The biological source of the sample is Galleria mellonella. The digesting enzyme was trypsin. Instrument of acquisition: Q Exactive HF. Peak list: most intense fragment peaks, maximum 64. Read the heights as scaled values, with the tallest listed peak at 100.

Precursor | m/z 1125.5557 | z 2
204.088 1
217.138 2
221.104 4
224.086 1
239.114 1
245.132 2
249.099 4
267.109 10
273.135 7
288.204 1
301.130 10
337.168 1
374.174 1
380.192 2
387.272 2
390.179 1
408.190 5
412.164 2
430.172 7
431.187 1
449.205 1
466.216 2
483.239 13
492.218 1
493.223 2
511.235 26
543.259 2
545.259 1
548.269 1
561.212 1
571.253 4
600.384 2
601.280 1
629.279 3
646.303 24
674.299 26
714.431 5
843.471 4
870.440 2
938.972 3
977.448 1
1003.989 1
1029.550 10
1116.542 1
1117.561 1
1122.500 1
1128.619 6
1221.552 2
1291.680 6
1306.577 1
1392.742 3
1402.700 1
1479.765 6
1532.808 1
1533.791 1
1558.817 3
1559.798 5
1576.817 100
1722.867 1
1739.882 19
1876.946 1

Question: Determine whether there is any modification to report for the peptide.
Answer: No, there is none to report.

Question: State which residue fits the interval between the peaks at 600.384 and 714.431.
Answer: The gap comes to 114.047. The residue that fits is asparagine (N), residue mass 114.043.

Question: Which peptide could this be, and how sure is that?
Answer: MLEHYPSTYVWENNVVIR
Estimated confidence: confident, 99%

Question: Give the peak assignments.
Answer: y(2) at 288.204; y(3) at 387.272; y(5) at 600.384; y(6) at 714.431; y(7) at 843.471; y(8) at 1029.550; y(9) at 1128.619; y(10) at 1291.680; y(11) at 1392.742; y(12) at 1479.765; y(13) at 1576.817; y(14) at 1739.882; y(14) 2+ at 870.440; y(15) at 1876.946; y(15) 2+ at 938.972; b(2) at 245.132; b(3) at 374.174; b(4) at 511.235; b(5) at 674.299; b(9) at 1122.500; y(13)-H2O at 1558.817; y(13)-NH3 at 1559.798; y(14)-NH3 at 1722.867; b(4)-H2O at 493.223; a(2) at 217.138; a(4) at 483.239; a(5) at 646.303; parent-H2O 2+ at 1116.542; int EH-CO at 239.114; int EH-H2O at 249.099; int EH at 267.109; int HY-CO at 273.135; int HY at 301.130; int LEH at 380.192; int EHY-H2O at 412.164; int EHY at 430.172; int YPST at 449.205; int LEHY at 543.259; int PSTYV at 548.269

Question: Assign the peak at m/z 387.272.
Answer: It is y(3) at m/z 387.272: the last 3 residues (VIR), charge 1+.

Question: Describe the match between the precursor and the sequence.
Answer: The theoretical value, m/z 1125.5542, yields a relative error of +1.3 ppm.

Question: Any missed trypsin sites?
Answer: Missed sites: 0.